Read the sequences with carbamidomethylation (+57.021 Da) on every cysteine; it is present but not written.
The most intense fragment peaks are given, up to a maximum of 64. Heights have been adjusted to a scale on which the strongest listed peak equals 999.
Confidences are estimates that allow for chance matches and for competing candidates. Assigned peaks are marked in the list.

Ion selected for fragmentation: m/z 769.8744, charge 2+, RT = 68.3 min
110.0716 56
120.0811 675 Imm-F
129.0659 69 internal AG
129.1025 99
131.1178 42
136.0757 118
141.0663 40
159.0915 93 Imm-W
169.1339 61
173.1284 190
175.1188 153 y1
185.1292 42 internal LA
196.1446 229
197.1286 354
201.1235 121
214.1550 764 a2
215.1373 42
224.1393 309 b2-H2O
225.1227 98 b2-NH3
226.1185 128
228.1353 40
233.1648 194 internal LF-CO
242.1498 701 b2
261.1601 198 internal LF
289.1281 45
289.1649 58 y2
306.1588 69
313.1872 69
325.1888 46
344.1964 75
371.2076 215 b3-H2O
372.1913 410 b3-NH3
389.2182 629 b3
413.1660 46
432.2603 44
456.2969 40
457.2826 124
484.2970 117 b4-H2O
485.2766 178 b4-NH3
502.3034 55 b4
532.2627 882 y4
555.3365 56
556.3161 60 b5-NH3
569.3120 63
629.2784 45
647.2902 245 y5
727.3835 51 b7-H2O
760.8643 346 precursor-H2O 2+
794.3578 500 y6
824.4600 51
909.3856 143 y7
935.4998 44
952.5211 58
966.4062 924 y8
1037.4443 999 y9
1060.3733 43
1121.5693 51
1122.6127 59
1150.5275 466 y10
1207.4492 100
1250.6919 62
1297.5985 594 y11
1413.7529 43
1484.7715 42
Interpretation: QLFLAGDFN(deam)GWNR
P(correct): 0.99
Modifications: deamidation on N9
Monoisotopic mass: 1537.7314 Da
Cleavages seen: 10 of 12
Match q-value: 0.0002
Source protein: 1,4-alpha-glucan branching enzyme (PSYICH_LOCUS12677, A0A9P0GJT3)
Species: Psylliodes chrysocephalus
Neutral mass: 1537.734 Da

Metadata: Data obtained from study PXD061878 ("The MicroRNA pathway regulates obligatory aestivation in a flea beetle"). The sample was taken from Psylliodes chrysocephalus. Whole bodies of four females pooled, urea/thiourea extraction, chloroform/methanol precipitation, trypsin digestion in RapiGest, C18 StageTip cleanup; nano-LC reversed phase on Q Exactive HF, data-dependent top-10 HCD, label-free quantification in MaxQuant. The sample: material: whole body, adult females (pool of 4). Digestion of the proteins employed trypsin. Fragment ions were generated by HCD.